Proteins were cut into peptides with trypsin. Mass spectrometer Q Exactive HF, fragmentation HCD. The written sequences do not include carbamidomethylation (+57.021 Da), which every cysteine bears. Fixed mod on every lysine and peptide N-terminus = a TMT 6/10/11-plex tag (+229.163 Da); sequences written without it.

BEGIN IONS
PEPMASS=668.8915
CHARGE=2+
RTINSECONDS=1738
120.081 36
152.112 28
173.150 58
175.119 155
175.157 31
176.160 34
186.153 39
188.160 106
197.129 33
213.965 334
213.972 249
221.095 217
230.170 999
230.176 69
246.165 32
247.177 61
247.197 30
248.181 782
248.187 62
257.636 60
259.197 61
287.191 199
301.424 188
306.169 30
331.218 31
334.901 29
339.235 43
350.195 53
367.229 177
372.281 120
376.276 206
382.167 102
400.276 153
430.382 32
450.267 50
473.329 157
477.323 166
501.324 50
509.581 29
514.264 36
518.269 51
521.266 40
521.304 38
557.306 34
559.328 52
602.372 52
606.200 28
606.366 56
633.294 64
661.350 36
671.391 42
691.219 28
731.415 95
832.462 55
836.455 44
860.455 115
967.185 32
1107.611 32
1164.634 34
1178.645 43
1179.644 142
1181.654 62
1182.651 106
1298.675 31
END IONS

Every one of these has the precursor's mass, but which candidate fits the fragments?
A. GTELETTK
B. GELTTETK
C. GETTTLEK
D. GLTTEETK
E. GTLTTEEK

Pick D, GLTTEETK.

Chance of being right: 99%
Peak labels: 376.28 [y1]; 477.32 [y2]; 606.37 [y3]; 836.46 [y5]; 287.19 [b1]; 400.28 [b2]; 501.32 [b3]; 602.37 [b4]; 731.42 [b5]; 860.46 [b6]; 259.20 [a1]; 372.28 [a2]; 473.33 [a3]; 832.46 [a6]; 230.17 [tag ion]